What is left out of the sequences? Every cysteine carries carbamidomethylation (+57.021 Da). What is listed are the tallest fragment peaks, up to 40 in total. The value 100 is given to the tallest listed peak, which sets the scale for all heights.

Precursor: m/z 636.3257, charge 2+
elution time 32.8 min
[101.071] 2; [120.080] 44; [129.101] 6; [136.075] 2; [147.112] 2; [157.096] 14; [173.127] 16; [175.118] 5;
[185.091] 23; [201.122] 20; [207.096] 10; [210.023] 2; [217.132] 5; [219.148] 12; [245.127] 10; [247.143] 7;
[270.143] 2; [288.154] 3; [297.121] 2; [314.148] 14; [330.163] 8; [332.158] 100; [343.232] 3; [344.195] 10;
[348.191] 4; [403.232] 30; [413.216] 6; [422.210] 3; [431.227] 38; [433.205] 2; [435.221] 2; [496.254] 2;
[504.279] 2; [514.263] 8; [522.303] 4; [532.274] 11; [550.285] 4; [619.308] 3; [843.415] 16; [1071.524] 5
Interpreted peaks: 173.127 = a2 | 175.118 = y1 | 201.122 = b2 | 330.163 = b3 | 422.210 = y7++ | 843.415 = y7 | 1071.524 = y9
Top candidate: TVEVPEDEVVR
Chance of being right: 40%
Observed mass: 1270.637 Da

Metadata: The proteins underwent trypsin digestion. Spectra from Q Exactive HF-X.